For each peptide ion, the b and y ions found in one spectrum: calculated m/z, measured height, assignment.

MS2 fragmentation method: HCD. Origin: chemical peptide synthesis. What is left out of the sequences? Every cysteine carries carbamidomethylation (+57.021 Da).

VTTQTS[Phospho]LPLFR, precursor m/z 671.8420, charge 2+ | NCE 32
175.119 / 180 = y1
201.123 / 260 = b2
302.171 / 20 = b3
322.187 / 130 = y2
430.230 / 20 = b4
435.271 / 40 = y3
521.260 / 40 = y8²⁺
531.277 / 30 = b5
532.324 / 999 = y4
571.784 / 40 = y9²⁺
645.408 / 240 = y5
812.407 / 140 = y6
913.454 / 110 = y7
1041.513 / 20 = y8
1142.561 / 90 = y9
1243.608 / 20 = y10

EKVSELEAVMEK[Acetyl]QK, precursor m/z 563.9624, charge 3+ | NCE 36
147.113 / 50 = y1
258.145 / 220 = b2
275.171 / 130 = y2
353.184 / 60 = y5²⁺
357.213 / 60 = b3
402.718 / 10 = y6²⁺
408.211 / 30 = b7²⁺
444.245 / 30 = b4
445.277 / 340 = y3
573.288 / 100 = b5
574.320 / 420 = y4
686.372 / 120 = b6
705.360 / 999 = y5
804.428 / 260 = y6
815.415 / 160 = b7
875.466 / 220 = y7
886.452 / 180 = b8
985.520 / 30 = b9
1004.508 / 40 = y8

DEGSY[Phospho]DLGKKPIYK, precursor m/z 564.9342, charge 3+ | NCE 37
147.113 / 390 = y1
245.077 / 480 = b2
260.660 / 20 = y4²⁺
302.098 / 40 = b3
310.176 / 729 = y2
388.755 / 20 = y6²⁺
417.266 / 80 = y7²⁺
423.260 / 40 = y3
473.808 / 220 = y8²⁺
520.313 / 999 = y4
531.321 / 100 = y9²⁺
648.408 / 280 = y5
652.836 / 210 = y10²⁺
696.352 / 210 = y11²⁺
724.863 / 490 = y12²⁺
776.503 / 100 = y6
833.524 / 450 = y7
946.608 / 120 = y8
1061.635 / 110 = y9

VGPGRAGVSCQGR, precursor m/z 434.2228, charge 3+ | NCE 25
157.097 / 80 = b2
232.140 / 10 = y2
269.658 / 20 = b6²⁺
304.134 / 30 = y5²⁺
360.199 / 30 = y3
520.230 / 30 = y4
524.259 / 70 = y10²⁺
538.310 / 10 = b6
572.786 / 589 = y11²⁺
595.331 / 10 = b7
601.296 / 999 = y12²⁺
607.262 / 60 = y5
694.399 / 10 = b8

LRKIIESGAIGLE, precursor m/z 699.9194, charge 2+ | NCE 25
148.060 / 260 = y1
261.145 / 180 = y2
270.192 / 30 = b2
318.166 / 160 = y3
398.287 / 20 = b3
431.250 / 200 = y4
449.279 / 20 = b8²⁺
484.798 / 260 = b9²⁺
502.287 / 20 = y5
511.371 / 80 = b4
541.340 / 609 = b10²⁺
559.309 / 20 = y6
569.851 / 869 = b11²⁺
624.456 / 130 = b5
626.393 / 999 = b12²⁺
646.341 / 40 = y7
753.498 / 120 = b6
775.383 / 40 = y8
840.530 / 40 = b7
888.467 / 20 = y9
897.552 / 40 = b8
968.589 / 240 = b9
1081.673 / 270 = b10
1129.646 / 20 = y11
1138.694 / 260 = b11

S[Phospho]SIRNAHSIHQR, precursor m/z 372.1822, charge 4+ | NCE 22
175.119 / 80 = y1
220.622 / 130 = y3²⁺
259.809 / 80 = y6³⁺
277.164 / 30 = y4²⁺
283.488 / 110 = y7³⁺
303.178 / 400 = y2
319.637 / 30 = b5²⁺
320.680 / 240 = y5²⁺
373.536 / 330 = y9³⁺
389.209 / 400 = y6²⁺
395.184 / 50 = b10³⁺
411.230 / 859 = y10³⁺
440.236 / 999 = y3
481.749 / 120 = y8²⁺
553.320 / 60 = y4
638.266 / 30 = b5
640.353 / 100 = y5

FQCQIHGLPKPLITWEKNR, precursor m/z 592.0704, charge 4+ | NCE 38
175.119 / 330 = y1
276.134 / 230 = b2
289.162 / 100 = y2
366.693 / 80 = y5²⁺
417.257 / 280 = y3
461.270 / 50 = y11³⁺
473.759 / 60 = y7²⁺
530.301 / 70 = y8²⁺
546.299 / 370 = y4
563.658 / 60 = y14³⁺
578.827 / 380 = y9²⁺
642.875 / 80 = y10²⁺
691.401 / 80 = y11²⁺
697.382 / 130 = y17³⁺
732.379 / 559 = y5
776.454 / 110 = y13²⁺
833.426 / 999 = y6
844.983 / 220 = y14²⁺
901.525 / 120 = y15²⁺
946.510 / 549 = y7
984.472 / 70 = b8
1059.595 / 210 = y8
1156.647 / 699 = y9
1381.795 / 160 = y11

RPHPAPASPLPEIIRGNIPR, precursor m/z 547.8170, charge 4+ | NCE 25
243.138 / 10 = b7³⁺
244.640 / 60 = b4²⁺
254.161 / 170 = b2
272.172 / 30 = y2
280.159 / 380 = b5²⁺
328.685 / 30 = b6²⁺
364.204 / 80 = b7²⁺
388.900 / 60 = y10³⁺
391.220 / 160 = b3
407.720 / 110 = b8²⁺
456.246 / 20 = b9²⁺
458.945 / 120 = y12³⁺
469.798 / 20 = y8²⁺
487.956 / 90 = y13³⁺
499.299 / 20 = y4
512.788 / 50 = b10²⁺
543.986 / 999 = y15³⁺
544.983 / 20 = b15³⁺
559.310 / 679 = b5
561.314 / 30 = b11²⁺
582.846 / 470 = y10²⁺
600.016 / 70 = y17³⁺
639.388 / 60 = y11²⁺
639.699 / 30 = b18³⁺
645.702 / 90 = y18³⁺
687.914 / 619 = y12²⁺
727.400 / 50 = b7
731.430 / 320 = y13²⁺
766.949 / 130 = y14²⁺
814.432 / 90 = b8
815.475 / 589 = y15²⁺
816.970 / 20 = b15²⁺
850.994 / 10 = y16²⁺
1024.569 / 10 = b10

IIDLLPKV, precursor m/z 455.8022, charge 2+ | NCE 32
118.086 / 10 = y1
227.175 / 150 = b2
246.181 / 110 = y2
342.202 / 270 = b3
343.234 / 999 = y3
455.286 / 20 = b4
456.318 / 110 = y4
569.402 / 70 = y5
684.429 / 350 = y6
797.513 / 150 = y7

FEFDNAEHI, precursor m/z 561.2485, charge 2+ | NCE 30
132.102 / 60 = y1
269.161 / 480 = y2
277.118 / 759 = b2
398.203 / 110 = y3
423.193 / 70 = y7²⁺
424.187 / 20 = b3
469.241 / 90 = y4
539.214 / 30 = b4
583.283 / 200 = y5
698.310 / 290 = y6
845.379 / 999 = y7
974.421 / 190 = y8